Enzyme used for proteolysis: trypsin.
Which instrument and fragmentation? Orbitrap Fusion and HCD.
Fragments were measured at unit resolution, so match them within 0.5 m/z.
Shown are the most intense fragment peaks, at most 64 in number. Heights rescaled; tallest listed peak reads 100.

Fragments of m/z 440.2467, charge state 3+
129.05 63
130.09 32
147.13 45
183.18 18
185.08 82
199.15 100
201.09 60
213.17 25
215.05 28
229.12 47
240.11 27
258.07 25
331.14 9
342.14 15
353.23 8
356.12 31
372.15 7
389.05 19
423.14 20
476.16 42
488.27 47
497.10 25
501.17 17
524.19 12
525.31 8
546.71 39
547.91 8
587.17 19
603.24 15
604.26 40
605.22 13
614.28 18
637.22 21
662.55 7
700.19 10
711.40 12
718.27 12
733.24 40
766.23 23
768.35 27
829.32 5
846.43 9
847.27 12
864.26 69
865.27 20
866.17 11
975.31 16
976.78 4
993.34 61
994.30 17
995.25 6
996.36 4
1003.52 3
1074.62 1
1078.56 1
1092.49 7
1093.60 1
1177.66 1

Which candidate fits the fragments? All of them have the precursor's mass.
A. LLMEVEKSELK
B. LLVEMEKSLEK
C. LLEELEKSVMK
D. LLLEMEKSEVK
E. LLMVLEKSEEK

Pick B, LLVEMEKSLEK.

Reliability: 99%
Peak identities:
129.05	y1-H2O
147.13	y1
199.15	a2
258.07	y2-H2O
372.15	y3-NH3
389.05	y3
476.16	y4
497.10	y8++
546.71	y9++
587.17	b10++ or y5-NH3
603.24	y10++
604.26	y5
605.22	y5 13C
733.24	y6
847.27	y7-NH3
864.26	y7
865.27	y7 13C
993.34	y8
994.30	y8 13C
1092.49	y9
1093.60	y9 13C